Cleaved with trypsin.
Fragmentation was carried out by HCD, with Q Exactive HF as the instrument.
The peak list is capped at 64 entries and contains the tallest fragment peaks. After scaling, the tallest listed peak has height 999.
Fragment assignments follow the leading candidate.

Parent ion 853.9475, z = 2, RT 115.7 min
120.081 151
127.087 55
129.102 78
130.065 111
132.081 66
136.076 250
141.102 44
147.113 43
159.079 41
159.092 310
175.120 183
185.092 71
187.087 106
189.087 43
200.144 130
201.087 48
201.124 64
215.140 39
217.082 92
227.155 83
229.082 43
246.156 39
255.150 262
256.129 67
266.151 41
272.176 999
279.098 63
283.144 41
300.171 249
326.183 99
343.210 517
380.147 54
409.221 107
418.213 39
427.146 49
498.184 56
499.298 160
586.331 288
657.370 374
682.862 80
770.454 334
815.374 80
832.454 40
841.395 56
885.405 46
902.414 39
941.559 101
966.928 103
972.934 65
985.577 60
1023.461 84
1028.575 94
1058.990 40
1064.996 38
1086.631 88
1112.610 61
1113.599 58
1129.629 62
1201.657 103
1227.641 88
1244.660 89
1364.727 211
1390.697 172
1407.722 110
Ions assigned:
m/z 175.120: y1
m/z 246.156: y2
m/z 343.210: y3
m/z 499.298: y5
m/z 586.331: y6
m/z 657.370: y7
m/z 770.454: y8
m/z 941.559: y9
m/z 1028.575: y10
m/z 1129.629: y11
m/z 1244.660: y12
m/z 1407.722: y13
m/z 300.171: b2
m/z 326.183: y3-NH3
m/z 1112.610: y11-NH3
m/z 1227.641: y12-NH3
m/z 1390.697: y13-NH3
m/z 272.176: a2
m/z 189.087: internal TS
m/z 217.082: internal DT
m/z 279.098: internal YD
m/z 380.147: internal YDT
m/z 136.076: Imm-Y
m/z 159.092: Imm-W
Peptide matches:
1. WIYDTSK[Carbamyl]LASGVPAR [0.90]
Mods: carbamylation on K7; Formula: C77H119N21O23; Precursor neutral mass: 1705.880 Da